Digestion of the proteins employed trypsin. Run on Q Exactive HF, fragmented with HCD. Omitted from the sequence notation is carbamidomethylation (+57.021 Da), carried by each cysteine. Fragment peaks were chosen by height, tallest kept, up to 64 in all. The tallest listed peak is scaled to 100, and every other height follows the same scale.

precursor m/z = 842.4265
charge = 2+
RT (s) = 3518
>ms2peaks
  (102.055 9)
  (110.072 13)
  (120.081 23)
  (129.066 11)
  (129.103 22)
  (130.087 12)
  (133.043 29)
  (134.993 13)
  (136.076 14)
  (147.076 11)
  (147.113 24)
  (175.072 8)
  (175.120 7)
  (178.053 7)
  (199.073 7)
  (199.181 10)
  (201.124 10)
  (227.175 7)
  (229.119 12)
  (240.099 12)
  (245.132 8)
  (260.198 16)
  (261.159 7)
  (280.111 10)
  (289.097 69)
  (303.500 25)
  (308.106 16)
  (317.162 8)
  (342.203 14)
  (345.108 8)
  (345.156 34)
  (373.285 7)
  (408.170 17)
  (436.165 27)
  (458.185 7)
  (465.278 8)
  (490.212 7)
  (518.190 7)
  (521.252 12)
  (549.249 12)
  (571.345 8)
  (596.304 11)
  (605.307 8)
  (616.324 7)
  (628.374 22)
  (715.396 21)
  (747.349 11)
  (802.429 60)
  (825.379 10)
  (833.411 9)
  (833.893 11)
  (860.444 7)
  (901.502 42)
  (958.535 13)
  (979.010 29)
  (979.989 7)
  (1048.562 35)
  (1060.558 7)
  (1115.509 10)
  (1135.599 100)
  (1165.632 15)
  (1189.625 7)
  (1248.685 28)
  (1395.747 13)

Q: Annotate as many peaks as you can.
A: 147.113 = y1, 260.198 = y2, 571.345 = y5, 628.374 = y6, 715.396 = y7, 802.429 = y8, 901.502 = y9, 1048.562 = y10, 1135.599 = y11, 1248.685 = y12, 1395.747 = y13, 129.066 = b2, 289.097 = b3, 436.165 = b4, 549.249 = b5, 129.103 = y1-18, 130.087 = y1-17, 616.324 = y12-17^2, 408.170 = a4, 521.252 = a5, 833.411 = p-18^2, 147.076 = internal SS-28, 175.072 = internal SS, 201.124 = internal IS, 261.159 = internal FI, 280.111 = internal CF-28, 308.106 = internal CF, 120.081 = Imm-F, 133.043 = Imm-C(cam)

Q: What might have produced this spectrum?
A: GACFISFVSSGPDVLK
Certainty: near certain, 99%
Close rivals: none in contention

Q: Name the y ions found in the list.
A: y1, y2, y5, y6, y7, y8, y9, y10, y11, y12 and y13.

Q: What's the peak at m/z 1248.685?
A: The m/z 1248.685 peak is y12, meaning the last 12 residues (ISFVSSGPDVLK), charge 1+.